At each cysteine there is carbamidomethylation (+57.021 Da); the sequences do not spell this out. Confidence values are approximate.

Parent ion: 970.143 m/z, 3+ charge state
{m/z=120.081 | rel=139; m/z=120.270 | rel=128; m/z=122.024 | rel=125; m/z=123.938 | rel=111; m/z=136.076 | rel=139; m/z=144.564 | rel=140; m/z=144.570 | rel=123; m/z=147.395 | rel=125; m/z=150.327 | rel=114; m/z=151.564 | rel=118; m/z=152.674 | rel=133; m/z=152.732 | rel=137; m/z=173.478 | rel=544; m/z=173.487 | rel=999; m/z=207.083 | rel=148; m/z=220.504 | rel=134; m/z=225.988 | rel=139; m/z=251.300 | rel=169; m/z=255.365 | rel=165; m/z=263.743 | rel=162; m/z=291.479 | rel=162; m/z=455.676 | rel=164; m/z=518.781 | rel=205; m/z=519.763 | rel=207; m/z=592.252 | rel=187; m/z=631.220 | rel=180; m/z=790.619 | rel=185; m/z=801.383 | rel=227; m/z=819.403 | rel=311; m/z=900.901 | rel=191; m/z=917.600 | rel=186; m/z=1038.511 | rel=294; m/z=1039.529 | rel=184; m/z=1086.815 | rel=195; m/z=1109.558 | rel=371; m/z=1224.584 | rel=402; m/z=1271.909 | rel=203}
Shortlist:
* [Gln->pyro-Glu]-QIHEGASLPFFEVFVDAPLHVCEQR (confidence 60%)
* none of these (confidence 40%)
Precursor neutral mass: 2907.407 Da
Fragment annotation: y4 (592.252), y8 (1038.511), y8 2+ (519.763), y9 (1109.558), y10 (1224.584), b8 (819.403), imm F (120.081)

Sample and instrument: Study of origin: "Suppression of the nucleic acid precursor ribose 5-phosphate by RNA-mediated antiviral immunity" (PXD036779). This one is from Homo sapiens. Recorded for this sample: strain: HEK293 (PKR suppressed); material: cells; time: 48 h after transfection; extract: GFP-Trap pull-down, tryptic digest. For digestion, trypsin was used. For these measurements the instrument was Orbitrap Fusion.